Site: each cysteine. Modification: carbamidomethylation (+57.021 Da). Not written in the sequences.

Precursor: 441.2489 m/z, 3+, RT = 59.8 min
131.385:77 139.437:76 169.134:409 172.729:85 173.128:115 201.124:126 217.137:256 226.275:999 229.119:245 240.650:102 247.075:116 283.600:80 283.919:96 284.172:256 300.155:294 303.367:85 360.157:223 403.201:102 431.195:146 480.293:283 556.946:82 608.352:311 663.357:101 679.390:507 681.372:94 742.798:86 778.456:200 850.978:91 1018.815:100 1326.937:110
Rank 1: LMDLAVAGAPVHK
Confidence: near certain
Other possibilities: none
Modified residues: none
Theoretical neutral mass: 1320.7224 Da
Intensity explained: 44%
Bonds covered: 6 of 12
Protein's organism: Chlamydomonas reinhardtii
Order taken from the database: L1-D3, L4-A5, G8-A9, P10-V11, H12-K13
Peak labels: 284.17 [y2] | 480.29 [y4] | 240.65 [y4(2+)] | 608.35 [y6] | 679.39 [y7] | 778.46 [y8] | 360.16 [b3] | 217.14 [a2] | 300.16 [int. DLA] | 431.20 [int. MDLA]

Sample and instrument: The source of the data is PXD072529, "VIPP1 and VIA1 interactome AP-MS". Organisms in this study: Synechocystis sp. PCC 6803 and Chlamydomonas reinhardtii. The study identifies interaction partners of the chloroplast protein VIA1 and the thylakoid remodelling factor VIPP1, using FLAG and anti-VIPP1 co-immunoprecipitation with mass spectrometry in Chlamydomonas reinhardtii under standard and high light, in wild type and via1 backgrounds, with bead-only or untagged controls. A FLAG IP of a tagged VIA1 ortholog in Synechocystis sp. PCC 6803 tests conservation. Conditions of this sample: extract: co-immunoprecipitation eluate, in-gel trypsin digest. Enzyme: trypsin. Fragmentation was carried out by HCD.